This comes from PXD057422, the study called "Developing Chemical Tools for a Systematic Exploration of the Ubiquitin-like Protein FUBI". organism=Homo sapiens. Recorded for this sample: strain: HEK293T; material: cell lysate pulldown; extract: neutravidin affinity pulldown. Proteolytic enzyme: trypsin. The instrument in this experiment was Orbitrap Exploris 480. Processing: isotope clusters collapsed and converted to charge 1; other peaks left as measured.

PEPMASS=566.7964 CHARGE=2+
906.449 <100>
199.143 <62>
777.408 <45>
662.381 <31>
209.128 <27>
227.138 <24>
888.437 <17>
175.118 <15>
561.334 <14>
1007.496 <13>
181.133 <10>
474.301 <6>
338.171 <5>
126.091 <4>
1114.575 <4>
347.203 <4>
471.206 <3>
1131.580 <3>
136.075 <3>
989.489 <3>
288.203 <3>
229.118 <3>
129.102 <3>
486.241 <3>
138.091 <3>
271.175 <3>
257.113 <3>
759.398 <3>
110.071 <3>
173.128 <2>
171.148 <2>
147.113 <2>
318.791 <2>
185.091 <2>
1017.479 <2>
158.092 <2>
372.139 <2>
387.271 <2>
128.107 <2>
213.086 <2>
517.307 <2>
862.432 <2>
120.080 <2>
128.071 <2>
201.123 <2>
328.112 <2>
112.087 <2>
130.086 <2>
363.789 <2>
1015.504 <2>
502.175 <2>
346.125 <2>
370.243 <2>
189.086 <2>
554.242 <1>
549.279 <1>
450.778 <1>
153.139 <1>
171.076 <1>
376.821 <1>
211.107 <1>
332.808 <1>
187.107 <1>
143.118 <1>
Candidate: (+26.02)-VTEDTSSVLR (more likely than not)
Marked peaks:
ion	m/z
imm. R-NH3	112.087
b1	126.091
y1-NH3	158.092
internal TS-H2O	171.076
y1	175.118
internal SV	187.107
internal TS	189.086
a2	199.143
b2-H2O	209.128
b2	227.138
y2-NH3	271.175
y2	288.203
internal TED-H2O	328.112
b3-H2O	338.171
internal TED	346.125
y3-NH3	370.243
y3	387.271
b4	471.206
y4	474.301
b5-H2O	554.242
y5	561.334
y6	662.381
y7-H2O	759.398
y7	777.408
y8-H2O	888.437
y8	906.449
y9-H2O	989.489
y9	1007.496